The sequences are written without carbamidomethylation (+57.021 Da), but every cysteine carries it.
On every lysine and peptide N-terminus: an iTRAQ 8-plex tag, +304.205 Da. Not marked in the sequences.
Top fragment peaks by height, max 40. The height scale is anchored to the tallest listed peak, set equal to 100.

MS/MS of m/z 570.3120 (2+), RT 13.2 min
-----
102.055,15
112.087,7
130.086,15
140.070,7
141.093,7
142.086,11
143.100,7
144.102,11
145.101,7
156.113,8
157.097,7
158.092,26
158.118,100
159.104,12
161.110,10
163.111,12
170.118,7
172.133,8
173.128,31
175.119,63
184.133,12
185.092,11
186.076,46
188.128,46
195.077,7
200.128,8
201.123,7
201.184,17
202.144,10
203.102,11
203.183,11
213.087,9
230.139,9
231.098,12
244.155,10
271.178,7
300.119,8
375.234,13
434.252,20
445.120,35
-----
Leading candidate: ETTESIR [almost certain, 99%]
Modifications: only the fixed ones; Calculated mass: 1138.6137 Da; Precursor mass error: -3.7 ppm; Intensity explained: 22%; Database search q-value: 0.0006; Measured neutral mass: 1138.609 Da; Residues whose order the peaks leave open: T2-E4, S5-I6
Fragment ions:
-----
102.055,15 <imm(E)>
112.087,7 <imm(R-NH3)>
130.086,15 <unknown>
140.070,7 <unknown>
141.093,7 <unknown>
142.086,11 <unknown>
143.100,7 <unknown>
144.102,11 <unknown>
145.101,7 <unknown>
156.113,8 <unknown>
157.097,7 <unknown>
158.092,26 <y1-NH3>
158.118,100 <unknown>
159.104,12 <unknown>
161.110,10 <unknown>
163.111,12 <unknown>
170.118,7 <unknown>
172.133,8 <unknown>
173.128,31 <unknown>
175.119,63 <y1>
184.133,12 <unknown>
185.092,11 <unknown>
186.076,46 <unknown>
188.128,46 <unknown>
195.077,7 <unknown>
200.128,8 <unknown>
201.123,7 <unknown>
201.184,17 <unknown>
202.144,10 <unknown>
203.102,11 <unknown>
203.183,11 <unknown>
213.087,9 <unknown>
230.139,9 <unknown>
231.098,12 <unknown>
244.155,10 <unknown>
271.178,7 <y2-NH3>
300.119,8 <unknown>
375.234,13 <y3>
434.252,20 <b1>
445.120,35 <unknown>
-----

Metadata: Source species: Rattus rattus. Conditions of this sample: material: INS-1E insulinoma cells; strain: INS-1E. Proteins were cut into peptides with trypsin. Recorded with HCD fragmentation (instrument: LTQ Orbitrap Velos).